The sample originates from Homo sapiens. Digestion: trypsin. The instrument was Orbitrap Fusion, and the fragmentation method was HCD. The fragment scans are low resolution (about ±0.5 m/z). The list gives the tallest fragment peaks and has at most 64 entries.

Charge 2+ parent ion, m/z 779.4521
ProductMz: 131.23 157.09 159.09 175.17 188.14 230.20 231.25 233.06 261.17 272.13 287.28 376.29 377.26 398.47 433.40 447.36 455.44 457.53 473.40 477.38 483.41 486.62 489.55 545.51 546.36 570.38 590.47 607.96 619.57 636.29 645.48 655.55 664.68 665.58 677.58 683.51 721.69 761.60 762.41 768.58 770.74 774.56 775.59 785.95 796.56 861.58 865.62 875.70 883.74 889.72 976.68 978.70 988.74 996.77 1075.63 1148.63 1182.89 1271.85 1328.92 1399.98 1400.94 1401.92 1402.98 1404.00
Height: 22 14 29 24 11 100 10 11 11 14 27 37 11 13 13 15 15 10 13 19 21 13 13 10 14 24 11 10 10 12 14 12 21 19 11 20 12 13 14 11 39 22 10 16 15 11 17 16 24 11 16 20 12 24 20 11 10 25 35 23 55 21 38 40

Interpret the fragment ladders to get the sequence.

Precursor: m/z 779.4521; charge: 2+; neutral mass: 1556.890 Da.

The y-ion series, read from the C-terminus, with a start of 19.018 (water plus a proton):
y1 175.17: +156.15 = R
y3 376.29: +201.12 = possibly N + S
y? 762.41: +386.12 = residues left unassigned
y? 875.70: +113.29 = L/I
y? 988.74: +113.04 = L/I
y? 1075.63: +86.89 = S
y? 1271.85: +196.22 = possibly P + V
Between the last y ion and the whole peptide (MH+): 286.05 = G with the terminal +229.16

For the b series, read from the N-terminus and start from a proton (1.007):
b1 287.28: +286.27 = G with the terminal +229.16
b3 483.41: +196.13 = possibly P + V
b4 570.38: +86.97 = S
b5 683.51: +113.13 = L/I
b6 796.56: +113.05 = L/I
b7 883.74: +87.18 = S
b8 996.77: +113.03 = L/I
b9 1182.89: +186.12 = W
From the last b ion to the whole peptide (MH+, less water): 357.00 = a gap consistent with K(+229.16)

Sequence with mass gaps: [TMT6plex]-G[196.13 Da]SLLSLW[201.12 Da]R. I and L are not distinguished.

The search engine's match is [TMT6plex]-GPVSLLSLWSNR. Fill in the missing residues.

The gap of 196.13 is PV, calculated 196.121.
The gap of 201.12 is SN, calculated 201.075.
Total: 1556.888 Da calculated, 1556.890 Da from the precursor.

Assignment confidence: 0.99
Peak assignments:
immonium W	159.09
y1	175.17
b1	287.28
y3	376.29
y3 iso1	377.26
a3	455.44
b3	483.41
b4	570.38
a5	655.55
b5	683.51
y6	762.41
a6	768.58
precursor-H2O++	770.74
b6	796.56
b7-H2O	865.62
y7	875.70
b7	883.74
b8-H2O	978.70
y8	988.74
b8	996.77
y9	1075.63
b9	1182.89
y11	1271.85